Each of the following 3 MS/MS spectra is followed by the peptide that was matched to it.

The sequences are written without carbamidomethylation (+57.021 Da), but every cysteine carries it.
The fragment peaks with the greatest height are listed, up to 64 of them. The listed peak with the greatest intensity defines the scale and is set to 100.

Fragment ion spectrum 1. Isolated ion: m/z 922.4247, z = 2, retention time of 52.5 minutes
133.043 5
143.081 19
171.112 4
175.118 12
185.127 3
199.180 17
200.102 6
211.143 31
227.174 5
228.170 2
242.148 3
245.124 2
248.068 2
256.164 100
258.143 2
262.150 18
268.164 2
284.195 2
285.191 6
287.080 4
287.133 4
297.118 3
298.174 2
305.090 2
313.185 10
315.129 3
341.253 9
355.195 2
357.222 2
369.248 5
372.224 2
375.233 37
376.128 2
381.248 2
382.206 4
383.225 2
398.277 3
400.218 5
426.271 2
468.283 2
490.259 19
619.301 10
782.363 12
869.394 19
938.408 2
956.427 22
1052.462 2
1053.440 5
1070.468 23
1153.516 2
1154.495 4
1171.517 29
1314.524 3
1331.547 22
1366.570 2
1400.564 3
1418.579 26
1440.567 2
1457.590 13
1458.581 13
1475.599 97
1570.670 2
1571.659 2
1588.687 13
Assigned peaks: {"y(1)": 175.12, "y(2)": 262.15, "y(3)": 375.23, "y(4)": 490.26, "y(5)": 619.30, "y(6)": 782.36, "y(7)": 869.39, "y(8)": 956.43, "y(9)": 1070.47, "y(10)": 1171.52, "y(11)": 1331.55, "y(12)": 1418.58, "y(13)": 1475.60, "y(14)": 1588.69, "b(2)": 143.08, "b(3)": 256.16, "b(4)": 369.25, "b(5)": 426.27, "y(2)-NH3": 245.12, "y(3)-H2O": 357.22, "y(8)-H2O": 938.41, "y(9)-H2O": 1052.46, "y(9)-NH3": 1053.44, "y(10)-H2O": 1153.52, "y(10)-NH3": 1154.50, "y(11)-NH3": 1314.52, "y(12)-H2O": 1400.56, "y(13)-H2O": 1457.59, "y(13)-NH3": 1458.58, "y(14)-H2O": 1570.67, "y(14)-NH3": 1571.66, "a(3)": 228.17, "a(4)": 341.25, "a(5)": 398.28, "IG internal": 171.11, "AL internal": 185.13, "LI-CO internal": 199.18, "LI internal": 227.17, "SC internal": 248.07, "IGS internal": 258.14, "LIG internal": 284.20, "GSC-H2O internal": 287.08, "GSC internal": 305.09, "CTN internal": 376.13, "Imm-C(cam)": 133.04}
Peptide: AALIGSCTNSSYEDISR
Estimated confidence: very strong

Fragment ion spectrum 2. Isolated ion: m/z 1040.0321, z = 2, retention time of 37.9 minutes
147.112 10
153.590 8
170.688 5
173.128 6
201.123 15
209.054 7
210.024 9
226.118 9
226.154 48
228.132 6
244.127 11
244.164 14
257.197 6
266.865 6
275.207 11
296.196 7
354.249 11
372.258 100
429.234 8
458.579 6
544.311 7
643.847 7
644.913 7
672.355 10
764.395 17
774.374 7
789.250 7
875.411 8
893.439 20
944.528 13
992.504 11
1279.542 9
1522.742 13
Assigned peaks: {"y(1)": 147.11, "y(2)": 275.21, "y(3)": 372.26, "y(5)": 544.31, "y(7)": 764.40, "y(8)": 893.44, "y(9)": 992.50, "y(14)": 1522.74, "b(2)": 201.12, "b(4)": 429.23, "b(6)": 672.36, "y(2)-H2O": 257.20, "y(3)-H2O": 354.25, "b(3)-H2O": 296.20, "a(2)": 173.13, "PK internal": 226.15, "DK internal": 244.13}
Peptide: VTIDKDNSTIVEGYGDPKK
Estimated confidence: very strong

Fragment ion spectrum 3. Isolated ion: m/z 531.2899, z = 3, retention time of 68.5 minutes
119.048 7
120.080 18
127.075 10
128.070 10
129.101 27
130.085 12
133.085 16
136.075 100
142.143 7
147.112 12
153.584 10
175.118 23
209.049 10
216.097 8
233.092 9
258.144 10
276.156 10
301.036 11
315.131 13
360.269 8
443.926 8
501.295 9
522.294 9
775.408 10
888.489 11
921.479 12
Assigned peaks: {"y(1)": 147.11, "y(2)": 276.16, "y(6)": 775.41, "y(7)": 888.49, "y(8)^2": 501.30, "y(1)-H2O": 129.10, "y(1)-NH3": 130.09, "y(2)-H2O": 258.14, "NEA internal": 315.13, "Imm-Y": 136.08}
Peptide: YNEALLIKELEEK
Estimated confidence: strong

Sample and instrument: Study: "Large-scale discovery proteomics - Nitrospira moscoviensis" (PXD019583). Organism(s): Nitrospira moscoviensis. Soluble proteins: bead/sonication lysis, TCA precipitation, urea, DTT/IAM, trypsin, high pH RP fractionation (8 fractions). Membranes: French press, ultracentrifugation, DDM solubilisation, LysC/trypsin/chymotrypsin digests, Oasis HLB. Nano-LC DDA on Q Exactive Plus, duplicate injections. Conditions of this sample: run type: fraction series; strain: M-1; genome: NZ_CP011801.1; material: cells; medium: NOB mineral salts medium with nitrite; setting: membrane bioreactor, steady state; extract: soluble protein fraction, high pH reversed-phase fractionated; fraction: high pH fraction 3. The peptides result from digestion with trypsin.